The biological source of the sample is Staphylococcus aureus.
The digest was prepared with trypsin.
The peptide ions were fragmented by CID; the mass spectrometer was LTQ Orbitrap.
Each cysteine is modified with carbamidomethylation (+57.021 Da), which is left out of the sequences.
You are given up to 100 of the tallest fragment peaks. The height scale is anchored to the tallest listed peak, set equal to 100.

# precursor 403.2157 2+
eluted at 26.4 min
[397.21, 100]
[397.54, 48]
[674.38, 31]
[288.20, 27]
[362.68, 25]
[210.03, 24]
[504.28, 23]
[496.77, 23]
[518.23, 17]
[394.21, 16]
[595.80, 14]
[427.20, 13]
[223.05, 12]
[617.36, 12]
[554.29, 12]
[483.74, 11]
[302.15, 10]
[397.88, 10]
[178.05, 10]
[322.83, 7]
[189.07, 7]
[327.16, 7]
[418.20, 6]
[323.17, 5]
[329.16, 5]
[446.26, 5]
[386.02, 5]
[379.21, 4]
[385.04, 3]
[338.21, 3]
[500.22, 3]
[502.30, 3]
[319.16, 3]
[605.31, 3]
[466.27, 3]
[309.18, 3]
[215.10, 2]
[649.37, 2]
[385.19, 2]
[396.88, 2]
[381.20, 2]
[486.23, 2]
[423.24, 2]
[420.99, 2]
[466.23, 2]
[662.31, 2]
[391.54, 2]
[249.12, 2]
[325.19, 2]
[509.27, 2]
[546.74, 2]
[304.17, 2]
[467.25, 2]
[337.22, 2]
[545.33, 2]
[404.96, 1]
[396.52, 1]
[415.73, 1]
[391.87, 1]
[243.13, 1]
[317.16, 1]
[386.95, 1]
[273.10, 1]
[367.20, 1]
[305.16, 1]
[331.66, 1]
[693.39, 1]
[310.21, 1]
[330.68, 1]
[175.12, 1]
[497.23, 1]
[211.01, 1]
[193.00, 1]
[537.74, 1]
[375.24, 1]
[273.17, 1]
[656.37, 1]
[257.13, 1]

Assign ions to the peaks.
- y1, 175.12
- y2, 288.20
- y4, 504.28
- y5, 617.36
- y5²⁺, 309.18
- y6, 674.38
- b2, 189.07
- b3, 302.15
- b5, 518.23
- y6-H2O, 656.37
- b4-H2O, 385.19
- b5-H2O, 500.22
- p-H2O²⁺, 394.21

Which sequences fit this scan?
1. MGLTDLR 98%

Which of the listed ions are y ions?
y1, y2, y4, y5 and y6.

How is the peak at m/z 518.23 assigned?
Assignment for m/z 518.23: b5, i.e. the first 5 residues (MGLTD), charge 1+.